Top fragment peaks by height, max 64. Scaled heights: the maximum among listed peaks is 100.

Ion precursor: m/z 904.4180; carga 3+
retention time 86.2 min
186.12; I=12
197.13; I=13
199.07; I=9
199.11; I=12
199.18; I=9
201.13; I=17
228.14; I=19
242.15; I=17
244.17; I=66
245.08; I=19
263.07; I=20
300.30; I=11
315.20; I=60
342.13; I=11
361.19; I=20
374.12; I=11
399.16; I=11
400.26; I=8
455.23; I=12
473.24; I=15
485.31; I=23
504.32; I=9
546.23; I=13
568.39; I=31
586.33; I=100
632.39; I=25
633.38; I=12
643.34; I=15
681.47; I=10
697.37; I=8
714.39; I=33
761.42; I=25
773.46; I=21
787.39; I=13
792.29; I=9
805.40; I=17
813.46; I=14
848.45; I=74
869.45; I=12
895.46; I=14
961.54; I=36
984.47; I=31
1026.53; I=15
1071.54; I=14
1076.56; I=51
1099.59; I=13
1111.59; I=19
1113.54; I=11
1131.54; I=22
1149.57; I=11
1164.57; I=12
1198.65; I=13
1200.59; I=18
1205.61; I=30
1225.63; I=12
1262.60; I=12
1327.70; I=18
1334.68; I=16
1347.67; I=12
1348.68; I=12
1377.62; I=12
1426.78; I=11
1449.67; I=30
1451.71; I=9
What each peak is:
  586.33 b6+
  848.45 y8+
  244.17 y2+
  315.20 y3+
  1076.56 y10+
  961.54 y9+
  984.47 b10+
  1205.61 y11+
  1449.67 y13+
  632.39 y6+
  761.42 y7+
  485.31 y5+
  1131.54 b11+
  245.08 int ED
  201.13 int LS
  242.15 int ALG
  1334.68 y12+
  643.34 b7+
  473.24 b5+
  1262.60 b12+
  869.45 b9+
  455.23 b5-H2O+
  1377.62 b13+
  342.13 int PED
  1113.54 b11-H2O+
  399.16 int GPED
  374.12 int DEE
  400.26 int KSAL
Match: ADKSALGPEDFMDEEDLSEFGIAPK
Probability: 99%
Also possible: none found
Modified residues: none
Explained intensity: 60%
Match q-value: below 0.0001
Precursor neutral mass: 2710.232 Da

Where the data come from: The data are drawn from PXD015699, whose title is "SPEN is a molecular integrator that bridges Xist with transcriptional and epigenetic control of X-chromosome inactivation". Sample species: Mus musculus. Conditions of this sample: material: nuclear extract; extract: GFP-trap immunoprecipitate. Proteolysis: trypsin. Instrument used: Q Exactive HF-X. Fragmentation used: HCD.